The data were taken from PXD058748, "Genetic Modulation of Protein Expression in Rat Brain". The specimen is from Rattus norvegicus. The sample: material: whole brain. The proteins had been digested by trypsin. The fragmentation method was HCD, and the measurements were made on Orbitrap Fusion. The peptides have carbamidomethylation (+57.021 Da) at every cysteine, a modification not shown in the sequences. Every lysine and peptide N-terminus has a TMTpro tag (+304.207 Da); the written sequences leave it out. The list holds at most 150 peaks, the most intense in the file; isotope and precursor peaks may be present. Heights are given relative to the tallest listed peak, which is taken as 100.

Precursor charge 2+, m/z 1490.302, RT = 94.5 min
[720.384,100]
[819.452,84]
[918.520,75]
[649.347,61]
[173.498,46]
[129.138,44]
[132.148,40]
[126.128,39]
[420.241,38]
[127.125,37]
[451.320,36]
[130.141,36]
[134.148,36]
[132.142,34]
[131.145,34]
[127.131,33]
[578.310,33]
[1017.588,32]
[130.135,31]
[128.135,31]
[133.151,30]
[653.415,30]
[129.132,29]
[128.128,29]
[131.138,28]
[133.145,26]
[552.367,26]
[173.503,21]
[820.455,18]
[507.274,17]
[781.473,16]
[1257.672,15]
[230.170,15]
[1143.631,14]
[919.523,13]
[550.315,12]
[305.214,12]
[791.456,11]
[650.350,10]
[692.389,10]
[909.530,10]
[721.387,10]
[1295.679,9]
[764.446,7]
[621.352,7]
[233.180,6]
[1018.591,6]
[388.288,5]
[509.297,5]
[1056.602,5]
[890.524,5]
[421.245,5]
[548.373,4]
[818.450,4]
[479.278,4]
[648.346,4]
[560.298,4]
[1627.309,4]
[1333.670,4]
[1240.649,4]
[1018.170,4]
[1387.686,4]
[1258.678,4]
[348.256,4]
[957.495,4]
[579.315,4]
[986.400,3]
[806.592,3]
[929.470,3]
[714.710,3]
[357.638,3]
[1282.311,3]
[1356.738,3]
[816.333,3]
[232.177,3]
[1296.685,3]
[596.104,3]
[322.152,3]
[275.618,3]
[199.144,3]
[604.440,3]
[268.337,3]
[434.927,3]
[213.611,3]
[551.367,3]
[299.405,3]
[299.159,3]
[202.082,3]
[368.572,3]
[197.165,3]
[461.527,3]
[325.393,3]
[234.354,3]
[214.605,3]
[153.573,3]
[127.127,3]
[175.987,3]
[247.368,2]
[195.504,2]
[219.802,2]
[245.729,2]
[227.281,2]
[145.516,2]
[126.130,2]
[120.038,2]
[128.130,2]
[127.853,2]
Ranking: {"DSAAAVVVYDITNVNSFQQTTK": "firm, 99%"}
Formula: C119[13C]14H213N29[15N]4O43 | Monoisotopic mass: 2978.5846 Da | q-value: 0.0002 | Source protein: Ras-related protein Rab-6A (Rab6a, A6I6Q2)
Fragment assignments: 126.13 (tag reporter), 126.13 (tag reporter), 127.13 (tag reporter), 127.13 (tag reporter), 127.13 (tag reporter), 128.13 (tag reporter), 128.13 (tag reporter), 128.14 (tag reporter), 129.13 (tag reporter), 129.14 (tag reporter), 130.14 (tag reporter), 130.14 (tag reporter), 131.14 (tag reporter), 131.15 (tag reporter), 132.14 (tag reporter), 132.15 (tag reporter), 133.15 (tag reporter), 133.15 (tag reporter), 134.15 (tag reporter), 199.14 (int. VV), 202.08 (int. NS), 305.21 (cleaved tag), 420.24 (b1), 421.25 (b1 iso1), 451.32 (y1), 479.28 (a2), 507.27 (b2), 550.32 (a3), 552.37 (y2), 560.30 (b3-H2O), 578.31 (b3), 579.32 (b3 iso1), 621.35 (a4), 649.35 (b4), 650.35 (b4 iso1), 653.42 (y3), 692.39 (a5), 720.38 (b5), 721.39 (b5 iso1), 764.45 (y4-NH3), 781.47 (y4), 791.46 (a6), 819.45 (b6), 820.46 (b6 iso1), 890.52 (a7), 909.53 (y5), 918.52 (b7), 919.52 (b7 iso1), 1017.59 (b8), 1018.59 (b8 iso1), 1056.60 (y6), 1143.63 (y7), 1240.65 (y8-NH3), 1257.67 (y8), 1258.68 (y8 iso1), 1295.68 (b10), 1296.69 (b10 iso1), 1356.74 (y9)